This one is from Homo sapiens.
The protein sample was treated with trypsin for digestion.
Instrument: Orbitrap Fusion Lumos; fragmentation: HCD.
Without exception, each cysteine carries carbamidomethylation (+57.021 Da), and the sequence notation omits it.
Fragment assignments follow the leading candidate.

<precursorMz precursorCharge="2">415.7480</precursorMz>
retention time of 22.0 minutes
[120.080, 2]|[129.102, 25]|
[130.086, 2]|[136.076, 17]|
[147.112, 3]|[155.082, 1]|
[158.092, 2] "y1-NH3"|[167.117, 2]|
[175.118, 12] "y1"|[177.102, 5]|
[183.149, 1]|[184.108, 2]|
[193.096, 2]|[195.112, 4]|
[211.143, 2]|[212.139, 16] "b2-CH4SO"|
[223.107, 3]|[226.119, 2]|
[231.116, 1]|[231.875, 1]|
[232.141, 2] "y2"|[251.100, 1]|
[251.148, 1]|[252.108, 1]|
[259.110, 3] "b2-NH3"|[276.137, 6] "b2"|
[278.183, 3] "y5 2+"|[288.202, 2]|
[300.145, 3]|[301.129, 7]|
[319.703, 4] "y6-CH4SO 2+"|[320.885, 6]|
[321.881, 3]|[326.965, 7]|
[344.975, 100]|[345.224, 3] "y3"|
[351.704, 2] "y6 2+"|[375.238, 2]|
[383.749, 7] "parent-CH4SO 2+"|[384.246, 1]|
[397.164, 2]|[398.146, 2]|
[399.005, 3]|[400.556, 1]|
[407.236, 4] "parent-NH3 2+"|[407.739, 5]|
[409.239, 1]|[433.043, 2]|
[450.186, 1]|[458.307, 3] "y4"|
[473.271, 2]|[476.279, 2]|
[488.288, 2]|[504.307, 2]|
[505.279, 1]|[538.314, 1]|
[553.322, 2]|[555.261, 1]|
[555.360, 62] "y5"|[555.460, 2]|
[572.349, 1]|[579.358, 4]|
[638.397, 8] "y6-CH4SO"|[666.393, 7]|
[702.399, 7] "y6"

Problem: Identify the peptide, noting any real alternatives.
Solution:
* KM[Oxidation]PIIGR (0.99)

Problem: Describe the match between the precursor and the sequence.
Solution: The error is -3.5 ppm relative to the theoretical m/z of 415.7495.